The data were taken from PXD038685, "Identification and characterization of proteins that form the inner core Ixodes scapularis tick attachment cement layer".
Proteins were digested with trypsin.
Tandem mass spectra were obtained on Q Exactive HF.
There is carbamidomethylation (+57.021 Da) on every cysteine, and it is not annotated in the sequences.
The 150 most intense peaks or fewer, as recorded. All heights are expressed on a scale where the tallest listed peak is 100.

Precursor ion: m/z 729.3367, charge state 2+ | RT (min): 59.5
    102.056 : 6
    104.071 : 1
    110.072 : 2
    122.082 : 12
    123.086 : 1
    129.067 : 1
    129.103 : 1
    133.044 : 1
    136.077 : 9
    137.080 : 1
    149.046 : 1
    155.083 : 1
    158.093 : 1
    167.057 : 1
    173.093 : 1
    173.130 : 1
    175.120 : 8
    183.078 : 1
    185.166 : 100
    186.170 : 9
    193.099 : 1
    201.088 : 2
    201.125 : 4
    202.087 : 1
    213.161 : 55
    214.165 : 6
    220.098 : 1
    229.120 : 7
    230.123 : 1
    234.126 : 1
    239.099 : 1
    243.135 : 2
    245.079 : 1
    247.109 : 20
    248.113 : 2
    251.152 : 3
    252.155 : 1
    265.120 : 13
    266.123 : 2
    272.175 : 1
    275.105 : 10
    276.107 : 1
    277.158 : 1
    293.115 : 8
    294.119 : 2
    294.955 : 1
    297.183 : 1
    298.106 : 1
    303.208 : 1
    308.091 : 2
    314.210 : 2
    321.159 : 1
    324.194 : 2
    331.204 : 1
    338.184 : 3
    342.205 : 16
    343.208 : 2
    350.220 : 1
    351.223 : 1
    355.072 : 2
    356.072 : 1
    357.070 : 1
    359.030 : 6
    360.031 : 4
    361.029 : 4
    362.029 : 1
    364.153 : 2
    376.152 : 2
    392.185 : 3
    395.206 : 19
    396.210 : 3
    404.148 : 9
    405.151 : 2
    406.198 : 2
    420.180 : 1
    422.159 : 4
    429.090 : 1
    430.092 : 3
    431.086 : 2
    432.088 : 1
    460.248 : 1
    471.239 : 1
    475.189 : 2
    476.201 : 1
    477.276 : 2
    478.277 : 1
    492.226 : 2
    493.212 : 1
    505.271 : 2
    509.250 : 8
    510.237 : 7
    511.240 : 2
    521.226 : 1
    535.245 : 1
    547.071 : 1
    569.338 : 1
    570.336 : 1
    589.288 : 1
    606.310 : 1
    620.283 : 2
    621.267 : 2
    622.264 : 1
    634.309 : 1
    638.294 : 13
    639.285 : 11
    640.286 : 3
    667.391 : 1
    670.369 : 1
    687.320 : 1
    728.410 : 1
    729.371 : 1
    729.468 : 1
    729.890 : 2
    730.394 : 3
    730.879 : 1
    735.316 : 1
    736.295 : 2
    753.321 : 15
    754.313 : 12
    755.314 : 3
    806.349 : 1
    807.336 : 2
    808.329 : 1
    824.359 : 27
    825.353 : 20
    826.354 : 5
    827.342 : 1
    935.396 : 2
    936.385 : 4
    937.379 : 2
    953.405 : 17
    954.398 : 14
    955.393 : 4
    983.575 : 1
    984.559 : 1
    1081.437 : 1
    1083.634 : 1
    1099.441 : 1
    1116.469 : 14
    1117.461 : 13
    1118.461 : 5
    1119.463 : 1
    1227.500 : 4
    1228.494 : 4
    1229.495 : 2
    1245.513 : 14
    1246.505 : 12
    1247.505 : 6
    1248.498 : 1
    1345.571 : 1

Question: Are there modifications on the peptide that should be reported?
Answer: No reportable modification.

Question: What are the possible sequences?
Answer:
1. LVEYEADENGYR | 0.99

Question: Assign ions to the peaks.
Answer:
- imm E, 102.056
- imm Y, 136.077
- imm Y iso1, 137.080
- y1-NH3, 158.093
- int(EA-CO), 173.093
- y1, 175.120
- int(EA-H2O), 183.078
- a2, 185.166
- a2 iso1, 186.170
- int(EA), 201.088
- int(VE-CO), 201.125
- b2, 213.161
- b2 iso1, 214.165
- int(VE), 229.120
- int(VE) iso1, 230.123
- int(DE), 245.079
- int(EY-CO), 265.120
- int(EY-CO) iso1, 266.123
- int(EY-H2O), 275.105
- int(EY-H2O) iso1, 276.107
- int(EY), 293.115
- int(EY) iso1, 294.119
- a3, 314.210
- y2-NH3, 321.159
- b3-H2O, 324.194
- y2, 338.184
- b3, 342.205
- b3 iso1, 343.208
- int(YEA), 364.153
- int(VEY), 392.185
- y3, 395.206
- y3 iso1, 396.210
- int(EYE-H2O), 404.148
- int(EYE-H2O) iso1, 405.151
- int(EYE), 422.159
- a4, 477.276
- a4 iso1, 478.277
- y4-NH3, 492.226
- b4, 505.271
- y4, 509.250
- int(VEYE), 521.226
- y5-H2O, 620.283
- y5-NH3, 621.267
- b5, 634.309
- y5, 638.294
- y6-H2O, 735.316
- y6-NH3, 736.295
- y6, 753.321
- y7-H2O, 806.349
- y7-NH3, 807.336
- y7, 824.359
- y8-H2O, 935.396
- y8-NH3, 936.385
- y8, 953.405
- y9-NH3, 1099.441
- y9, 1116.469
- y10-H2O, 1227.500
- y10-NH3, 1228.494
- y10-NH3 iso1, 1229.495
- y10, 1245.513
- y10 iso1, 1246.505
- y10 iso2, 1247.505
- y10 iso3, 1248.498

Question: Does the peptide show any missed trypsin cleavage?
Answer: None were missed.

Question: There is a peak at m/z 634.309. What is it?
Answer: Peak at m/z 634.309, assigned b5: the first 5 residues (LVEYE), charge 1+.

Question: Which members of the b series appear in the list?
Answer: b2, b3, b4 and b5.